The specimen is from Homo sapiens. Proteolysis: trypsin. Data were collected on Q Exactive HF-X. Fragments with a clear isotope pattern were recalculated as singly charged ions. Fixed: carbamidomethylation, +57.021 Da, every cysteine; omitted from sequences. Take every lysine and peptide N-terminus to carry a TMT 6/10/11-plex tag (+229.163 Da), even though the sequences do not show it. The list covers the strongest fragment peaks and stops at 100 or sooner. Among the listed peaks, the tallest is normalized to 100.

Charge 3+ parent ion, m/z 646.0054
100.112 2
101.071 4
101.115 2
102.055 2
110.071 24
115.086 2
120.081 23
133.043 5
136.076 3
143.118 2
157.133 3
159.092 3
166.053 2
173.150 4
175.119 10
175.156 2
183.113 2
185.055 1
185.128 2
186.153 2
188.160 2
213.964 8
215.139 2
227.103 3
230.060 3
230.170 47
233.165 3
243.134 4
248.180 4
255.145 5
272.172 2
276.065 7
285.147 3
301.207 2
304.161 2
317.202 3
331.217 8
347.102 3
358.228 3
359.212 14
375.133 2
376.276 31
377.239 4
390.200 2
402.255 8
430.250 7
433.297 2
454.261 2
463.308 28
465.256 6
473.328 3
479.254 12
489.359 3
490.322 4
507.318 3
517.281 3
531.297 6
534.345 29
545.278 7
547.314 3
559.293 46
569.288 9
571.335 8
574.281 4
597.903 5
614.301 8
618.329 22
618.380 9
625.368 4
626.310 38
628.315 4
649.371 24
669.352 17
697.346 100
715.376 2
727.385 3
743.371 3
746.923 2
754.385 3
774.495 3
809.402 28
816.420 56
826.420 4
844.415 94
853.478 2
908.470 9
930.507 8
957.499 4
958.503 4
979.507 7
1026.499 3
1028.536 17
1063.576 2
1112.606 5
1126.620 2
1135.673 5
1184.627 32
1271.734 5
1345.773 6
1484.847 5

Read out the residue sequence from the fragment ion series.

Neutral precursor mass: 1934.994 Da, from m/z 646.0054 at charge 3+.

y series (read from the C-terminus; start 19.018, water plus a proton):
y1 376.276: +357.258 = K(+229.16)
y2 463.308: +87.032 = S
y3 534.345: +71.037 = A
y4 649.371: +115.026 = D
y5 809.402: +160.031 = C(+57.02)
y6 908.470: +99.068 = V
y7 979.507: +71.037 = A
Subtract the last y ion from the whole peptide (MH+): 956.49 = residues not identified by this step

For the b series, read from the N-terminus and start from a proton (1.007):
b1 317.202: +316.195 = S with the terminal +229.16
b2 454.261: +137.059 = H
b3 569.288: +115.027 = D
b4 626.310: +57.022 = G
b5 697.346: +71.036 = A
b6 844.415: +147.069 = F
b7 957.499: +113.084 = L/I
b8 1028.536: +71.037 = A

Spectrum assigned to SHDGAFLAVCDASK (calc. 1934.993 Da). Telling L from I takes more than these masses.

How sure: 0.99
Peak annotations: 697.346 [b5+] | 844.415 [b6+] | 816.420 [a6+] | 230.170 [intact tag] | 626.310 [b4+] | 376.276 [y1+] | 534.345 [y3+] | 463.308 [y2+] | 809.402 [y5+] | 110.071 [imm(H)] | 649.371 [y4+] | 120.081 [imm(F)] | 669.352 [a5+] | 1028.536 [b8+] | 479.254 [b7++] | 908.470 [y6+] | 569.288 [b3+] | 276.065 [int. CD] | 979.507 [y7+] | 133.043 [imm(C(cam))] | 958.503 [b7+ iso1] | 957.499 [b7+] | 347.102 [int. CDA] | 285.147 [b3++] | 317.202 [b1+] | 157.133 [int. LA-CO] | 375.133 [int. VCD] | 454.261 [b2+] | 185.128 [int. LA]